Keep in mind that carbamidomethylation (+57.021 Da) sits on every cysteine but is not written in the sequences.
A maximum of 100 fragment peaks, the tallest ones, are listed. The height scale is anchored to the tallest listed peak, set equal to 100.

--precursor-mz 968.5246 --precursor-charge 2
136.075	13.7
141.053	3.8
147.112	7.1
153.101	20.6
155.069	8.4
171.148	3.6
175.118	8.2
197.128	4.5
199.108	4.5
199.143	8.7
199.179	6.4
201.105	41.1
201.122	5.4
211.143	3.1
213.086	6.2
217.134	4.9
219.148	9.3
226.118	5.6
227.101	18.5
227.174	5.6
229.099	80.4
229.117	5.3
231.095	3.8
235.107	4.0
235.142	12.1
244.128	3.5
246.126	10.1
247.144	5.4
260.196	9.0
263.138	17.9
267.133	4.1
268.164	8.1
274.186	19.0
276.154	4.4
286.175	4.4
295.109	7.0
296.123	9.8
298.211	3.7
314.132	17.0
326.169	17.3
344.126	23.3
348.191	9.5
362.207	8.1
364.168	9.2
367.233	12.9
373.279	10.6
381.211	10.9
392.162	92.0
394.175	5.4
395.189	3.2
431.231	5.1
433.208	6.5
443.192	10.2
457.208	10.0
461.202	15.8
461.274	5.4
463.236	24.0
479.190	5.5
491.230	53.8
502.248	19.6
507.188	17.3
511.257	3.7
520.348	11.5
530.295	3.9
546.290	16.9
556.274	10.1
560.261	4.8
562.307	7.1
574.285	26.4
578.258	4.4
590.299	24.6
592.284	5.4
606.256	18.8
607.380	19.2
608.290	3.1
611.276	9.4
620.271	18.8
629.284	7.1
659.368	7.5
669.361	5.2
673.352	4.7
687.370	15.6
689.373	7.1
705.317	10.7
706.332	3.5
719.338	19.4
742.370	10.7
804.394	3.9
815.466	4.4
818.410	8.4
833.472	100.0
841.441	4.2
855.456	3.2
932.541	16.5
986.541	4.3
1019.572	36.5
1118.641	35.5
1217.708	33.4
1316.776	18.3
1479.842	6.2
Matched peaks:
147.112 → y1 +K
260.196 → y2 +L
373.279 → y3 +L
520.348 → y4 +F
607.380 → y5 +S
833.472 → y7 +PE
932.541 → y8 +V
1019.572 → y9 +S
1118.641 → y10 +V
1217.708 → y11 +V
1316.776 → y12 +V
1479.842 → y13 +Y
229.117 → b2 +ID
326.169 → b3 +P
457.208 → b4 +M
620.271 → b5 +Y
719.338 → b6 +V
818.410 → b7 +V
815.466 → y7-H2O
201.122 → a2
268.164 → int(VVS-H2O)
286.175 → int(VVS)
296.123 → int(PES-H2O)
298.211 → int(VVV)
314.132 → int(PES)
344.126 → int(DPM)
348.191 → int(SFL)
362.207 → int(YVV)
392.162 → int(PMY)
394.175 → int(MYV)
461.202 → int(PESF)
461.274 → int(YVVV)
491.230 → int(PMYV)
507.188 → int(DPMY)
574.285 → int(PESFL)
590.299 → int(PMYVV)
687.370 → int(PESFLL)
136.075 → imm. Y
Best hit: IDPMYVVVSVPESFLLK
Match probability: 0.99
Other candidates: nothing close
Formula: C92H146N18O25S | Matched intensity: 55% | Protein match: RND efflux system, membrane fusion protein (NITMOv2_0024, A0A0K2G6A9) | Protein positions: 213-229 | Observed mass: 1935.035 Da

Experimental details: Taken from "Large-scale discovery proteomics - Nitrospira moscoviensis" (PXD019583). Sample species: Nitrospira moscoviensis. Protein cleavage by trypsin. Instrument of acquisition: Q Exactive.